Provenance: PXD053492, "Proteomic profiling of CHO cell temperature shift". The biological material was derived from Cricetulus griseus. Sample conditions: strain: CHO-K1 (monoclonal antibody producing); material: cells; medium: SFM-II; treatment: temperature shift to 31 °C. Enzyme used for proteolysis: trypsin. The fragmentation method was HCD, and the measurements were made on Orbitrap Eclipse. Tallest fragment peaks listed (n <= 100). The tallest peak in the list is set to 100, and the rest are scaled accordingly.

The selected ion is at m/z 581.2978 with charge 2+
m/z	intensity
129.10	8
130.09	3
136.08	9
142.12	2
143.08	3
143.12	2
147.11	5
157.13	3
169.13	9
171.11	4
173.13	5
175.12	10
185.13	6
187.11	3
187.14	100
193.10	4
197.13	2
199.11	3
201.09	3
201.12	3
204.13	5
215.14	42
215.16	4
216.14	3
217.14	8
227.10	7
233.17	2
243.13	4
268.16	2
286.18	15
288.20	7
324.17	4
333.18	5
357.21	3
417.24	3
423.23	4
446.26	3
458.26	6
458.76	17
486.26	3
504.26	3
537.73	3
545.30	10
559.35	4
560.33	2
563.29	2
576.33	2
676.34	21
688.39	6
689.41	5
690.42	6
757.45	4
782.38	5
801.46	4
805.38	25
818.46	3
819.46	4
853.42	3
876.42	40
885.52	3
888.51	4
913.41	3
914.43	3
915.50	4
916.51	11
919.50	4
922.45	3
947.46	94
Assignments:
y1	175.12
y2	288.20
y3	417.24
y4	545.30
y5	676.34
y6	805.38
y7	876.42
y8	947.46
b2	215.14
b3	286.18
b4	357.21
b5	486.26
b2-H2O	197.13
b3-H2O	268.16
a2	187.14
a5	458.26
AA internal	143.08
LA-CO internal	157.13
LA internal	185.13
AE internal	201.09
EL internal	243.13
b2+i	216.14
Best match: TLAAEMQELR
Estimated confidence: almost certain
Modified residues: none
Chemical formula: C48H84N14O17S
Cleavages seen: 8 of 9
Observed mass: 1160.581 Da
Order not shown by the fragments: T1-L2